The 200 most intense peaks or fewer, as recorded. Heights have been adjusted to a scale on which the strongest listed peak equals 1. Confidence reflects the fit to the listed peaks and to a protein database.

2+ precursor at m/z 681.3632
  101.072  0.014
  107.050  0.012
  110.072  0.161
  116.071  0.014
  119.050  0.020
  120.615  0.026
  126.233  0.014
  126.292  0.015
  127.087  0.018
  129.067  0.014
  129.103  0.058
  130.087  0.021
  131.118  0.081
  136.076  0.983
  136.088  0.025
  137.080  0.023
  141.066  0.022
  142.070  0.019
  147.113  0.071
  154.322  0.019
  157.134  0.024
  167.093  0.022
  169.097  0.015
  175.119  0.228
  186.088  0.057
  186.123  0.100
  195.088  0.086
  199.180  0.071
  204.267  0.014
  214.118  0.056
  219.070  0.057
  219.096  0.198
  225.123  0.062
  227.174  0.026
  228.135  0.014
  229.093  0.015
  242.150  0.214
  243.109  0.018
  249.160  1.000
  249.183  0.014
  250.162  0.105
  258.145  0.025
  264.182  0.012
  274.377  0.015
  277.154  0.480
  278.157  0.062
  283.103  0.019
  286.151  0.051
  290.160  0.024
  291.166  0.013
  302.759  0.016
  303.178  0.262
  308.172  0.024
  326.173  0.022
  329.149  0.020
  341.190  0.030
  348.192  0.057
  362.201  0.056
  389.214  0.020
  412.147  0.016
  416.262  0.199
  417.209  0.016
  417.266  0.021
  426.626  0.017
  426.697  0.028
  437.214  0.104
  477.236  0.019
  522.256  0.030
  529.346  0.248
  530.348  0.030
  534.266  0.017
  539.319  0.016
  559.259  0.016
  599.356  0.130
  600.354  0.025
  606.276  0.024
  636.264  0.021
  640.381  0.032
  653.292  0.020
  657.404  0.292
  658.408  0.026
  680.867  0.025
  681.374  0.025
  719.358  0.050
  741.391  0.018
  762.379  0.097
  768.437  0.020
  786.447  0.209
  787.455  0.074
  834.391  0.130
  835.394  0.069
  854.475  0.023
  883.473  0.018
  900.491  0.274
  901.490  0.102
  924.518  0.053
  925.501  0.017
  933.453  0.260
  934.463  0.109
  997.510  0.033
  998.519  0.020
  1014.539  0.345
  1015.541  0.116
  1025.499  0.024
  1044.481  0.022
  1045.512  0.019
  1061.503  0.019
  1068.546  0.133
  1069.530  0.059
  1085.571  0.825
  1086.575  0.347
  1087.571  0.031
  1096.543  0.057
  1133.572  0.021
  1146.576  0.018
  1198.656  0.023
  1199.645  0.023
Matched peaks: 101.072 imm(Q), 136.076 imm(Y), 137.080 imm(Y) 13C, 175.119 y1, 186.088 internal-AN, 199.180 internal-LI-CO, 227.174 internal-LI, 229.093 internal-NN, 242.150 internal-QL, 249.160 a2, 250.162 a2 13C, 277.154 b2, 278.157 b2 13C, 286.151 y2-NH3, 303.178 y2, 348.192 b3, 416.262 y3, 417.266 y3 13C, 529.346 y4, 530.348 y4 13C, 640.381 y5-NH3, 657.404 y5, 658.408 y5 13C, 768.437 y6-H2O, 786.447 y6, 787.455 y6 13C, 900.491 y7, 901.490 y7 13C, 997.510 y8-NH3, 998.519 y8-NH3 13C, 1014.539 y8, 1015.541 y8 13C, 1068.546 y9-NH3, 1085.571 y9, 1086.575 y9 13C, 1087.571 y9 13C2, 1198.656 y10
Best candidate: YLANNEQLIQR
Probability correct: 0.99
Modifications: none
Formula: C59H96N18O19
Explained intensity: 69%
Backbone bonds with an ion: 10 of 10
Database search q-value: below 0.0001
Protein: Uncharacterized protein, isoform A (CG5134, E1JGK8)
Location: 9-19
Neutral mass: 1360.712 Da
Order not shown by the fragments: none
Probable second peptide in the scan: HGLEPLDPINQK, charge 2, m/z 680.87; its peaks: 147.113 y1, 195.088 b2, 308.172 b3, 389.214 y3, 437.214 b4, 534.266 b5, 599.356 y5, 762.379 b7, 924.518 y8

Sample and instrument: Sample: Drosophila melanogaster. The sample: material: flight muscle. Digest: trypsin. Instrument: Q Exactive HF; fragmentation: HCD.